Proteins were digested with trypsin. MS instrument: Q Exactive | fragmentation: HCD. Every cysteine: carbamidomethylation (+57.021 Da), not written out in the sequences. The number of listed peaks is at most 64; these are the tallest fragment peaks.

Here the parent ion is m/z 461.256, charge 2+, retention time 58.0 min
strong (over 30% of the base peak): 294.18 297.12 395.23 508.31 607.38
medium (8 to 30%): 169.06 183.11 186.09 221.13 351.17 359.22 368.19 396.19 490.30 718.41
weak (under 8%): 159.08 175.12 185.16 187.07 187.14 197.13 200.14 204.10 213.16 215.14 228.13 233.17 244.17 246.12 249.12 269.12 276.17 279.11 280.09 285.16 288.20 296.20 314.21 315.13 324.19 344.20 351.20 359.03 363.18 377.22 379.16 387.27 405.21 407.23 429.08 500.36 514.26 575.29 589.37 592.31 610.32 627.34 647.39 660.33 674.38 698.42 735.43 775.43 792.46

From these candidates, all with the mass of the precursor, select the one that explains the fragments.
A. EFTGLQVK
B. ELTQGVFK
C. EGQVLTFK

C, which is EGQVLTFK. b and y ions that find a matching peak: 2 for A, 2 for B and 8 for C.

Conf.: 0.99
Ions assigned:
mz,ion
297.12,b3-H2O
508.31,y4
395.23,y3
294.18,y2
607.38,y5
169.06,b2-H2O
186.09,int. GQ
221.13,int. TF-CO
396.19,b4-H2O
490.30,y4-H2O
359.22,y6-H2O^2
718.41,y6-NH3
792.46,y7
249.12,int. TF
315.13,b3
276.17,y2-H2O
735.43,y6
185.16,int. VL-CO
215.14,int. LT
296.20,int. VLT-H2O
314.21,int. VLT
213.16,int. VL
377.22,y3-H2O
159.08,a2
187.07,b2
610.32,b6-H2O
197.13,int. LT-H2O
589.37,y5-H2O
285.16,int. GQV
200.14,int. QV-CO
228.13,int. QV
775.43,y7-NH3
187.14,int. LT-CO